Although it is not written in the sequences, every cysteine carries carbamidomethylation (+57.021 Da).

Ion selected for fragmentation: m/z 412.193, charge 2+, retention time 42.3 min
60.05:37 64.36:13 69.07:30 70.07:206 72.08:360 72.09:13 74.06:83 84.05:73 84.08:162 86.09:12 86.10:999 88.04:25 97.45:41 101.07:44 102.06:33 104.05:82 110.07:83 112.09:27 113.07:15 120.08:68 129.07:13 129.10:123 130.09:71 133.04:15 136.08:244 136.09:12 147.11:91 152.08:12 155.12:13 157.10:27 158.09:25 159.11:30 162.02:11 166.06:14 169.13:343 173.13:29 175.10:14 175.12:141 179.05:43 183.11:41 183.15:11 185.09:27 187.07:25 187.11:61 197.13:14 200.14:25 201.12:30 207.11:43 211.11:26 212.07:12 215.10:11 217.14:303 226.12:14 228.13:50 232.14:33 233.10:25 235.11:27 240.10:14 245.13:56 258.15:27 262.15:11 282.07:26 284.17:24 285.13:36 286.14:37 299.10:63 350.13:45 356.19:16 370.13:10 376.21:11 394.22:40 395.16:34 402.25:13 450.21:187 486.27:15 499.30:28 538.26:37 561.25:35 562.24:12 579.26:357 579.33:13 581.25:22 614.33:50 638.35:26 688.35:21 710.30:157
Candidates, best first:
* IMEGMSR	99%
PTMs: none
Formula: C32H58N10O11S2
Calculated monoisotopic mass: 822.3728 Da
Share of listed intensity explained: 44%
Bond coverage: 5 of 6
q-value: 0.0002
Protein: Tetratricopeptide repeat, ankyrin repeat and coiled-coil containing 2 (Tanc2, A0A140LJD2)
Position in protein: 54-60
Residues the ladder does not order: G4-M5
Assigned peaks: 86.10 is Imm-L/I, 579.26 is y5, 217.14 is a2, 450.21 is y4, 710.30 is y6, 175.12 is y1, 104.05 is Imm-M, 84.05 is Imm-E-H2O, 245.13 is b2, 60.05 is Imm-S, 561.25 is y5-H2O, 102.06 is Imm-E, 112.09 is Imm-R-NH3, 158.09 is y1-NH3, 187.07 is int. EG, 562.24 is b5, 262.15 is y2

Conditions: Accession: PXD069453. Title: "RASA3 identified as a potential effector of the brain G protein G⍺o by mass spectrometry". The biological source of the sample is Mus musculus. Recorded for this sample: material: whole brain lysate immunoprecipitate; treatment: anti-Gαo IP, GTPγS; dose: 100 µM nucleotide; extract: gel plug in-gel tryptic digest. Cleaved with trypsin. Spectra from Q Exactive Plus, fragmentation method HCD.